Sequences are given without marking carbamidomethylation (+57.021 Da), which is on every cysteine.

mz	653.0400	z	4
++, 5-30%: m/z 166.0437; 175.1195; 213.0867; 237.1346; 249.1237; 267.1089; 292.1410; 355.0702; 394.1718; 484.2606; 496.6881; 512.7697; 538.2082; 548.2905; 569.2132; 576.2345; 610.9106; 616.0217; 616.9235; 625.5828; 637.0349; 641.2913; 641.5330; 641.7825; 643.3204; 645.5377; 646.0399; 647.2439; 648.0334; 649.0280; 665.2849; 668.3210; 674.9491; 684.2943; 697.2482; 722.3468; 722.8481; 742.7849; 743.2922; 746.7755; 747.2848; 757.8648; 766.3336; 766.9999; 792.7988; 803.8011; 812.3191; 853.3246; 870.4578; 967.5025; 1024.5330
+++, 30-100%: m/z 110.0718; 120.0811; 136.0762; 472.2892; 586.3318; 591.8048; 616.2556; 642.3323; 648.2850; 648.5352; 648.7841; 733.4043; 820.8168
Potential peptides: {"HVHEFGDN[+0.9840]TAGCTSAGPHFNPLSR": "moderate", "HVHEFGDNTAGCTSAGPHFNPLSR picked at isotope +1": "very low"}
Interpreted peaks for the leading candidate:
y6 733.4043
y5 586.3318
y4 472.2892
imm. H 110.0718
prec-H2O^4 648.5352
imm. F 120.0811
prec-NH3^4 648.7841
y12^2 642.3323
y11^2 591.8048
y13^2 13C 722.8481
y13^2 722.3468
y8^2 484.2606
y9^2 512.7697
y9 1024.5330
y10^2 548.2905
y1 175.1195
int GPH 292.1410
b2 237.1346
y7 870.4578
int HE 267.1089
y8 967.5025

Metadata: Organism: Homo sapiens. Precursors were fragmented using HCD.